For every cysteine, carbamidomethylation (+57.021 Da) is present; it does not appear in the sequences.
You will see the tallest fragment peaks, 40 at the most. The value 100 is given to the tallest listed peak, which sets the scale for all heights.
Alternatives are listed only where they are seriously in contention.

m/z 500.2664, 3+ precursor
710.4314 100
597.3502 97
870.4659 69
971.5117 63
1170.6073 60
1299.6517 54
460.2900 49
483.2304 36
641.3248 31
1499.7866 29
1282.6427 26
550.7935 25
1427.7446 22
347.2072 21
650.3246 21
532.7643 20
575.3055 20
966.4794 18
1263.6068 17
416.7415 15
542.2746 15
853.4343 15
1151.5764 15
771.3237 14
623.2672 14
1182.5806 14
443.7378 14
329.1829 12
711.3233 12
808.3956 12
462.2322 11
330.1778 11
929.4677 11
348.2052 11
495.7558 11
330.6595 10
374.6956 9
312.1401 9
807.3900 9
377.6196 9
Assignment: AKEAQTCLHLATR
Certainty: 0.99
Competing matches: none in contention
Modifications: only the fixed ones
Calculated mass: 1497.7722 Da
Error: +3.4 ppm
Cleavages seen: 9 of 12
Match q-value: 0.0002
Neutral mass: 1497.777 Da
Fragment ions: b(3) = 329.1829; y(3)-NH3 = 330.1778; y(3) = 347.2072; y(4) = 460.2900; y(5) = 597.3502; y(11)-H2O++ = 641.3248; y(11)++ = 650.3246; y(6) = 710.4314; y(7)-NH3 = 853.4343; y(7) = 870.4659; y(8) = 971.5117; y(10) = 1170.6073; y(11) = 1299.6517; y(12) = 1427.7446

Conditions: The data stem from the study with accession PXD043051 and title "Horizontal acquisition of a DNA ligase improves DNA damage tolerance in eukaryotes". Species sampled: Adineta vaga. Recorded for this sample: material: whole animal soluble protein extract. Protease used: trypsin. What were the spectra measured on? timsTOF Pro.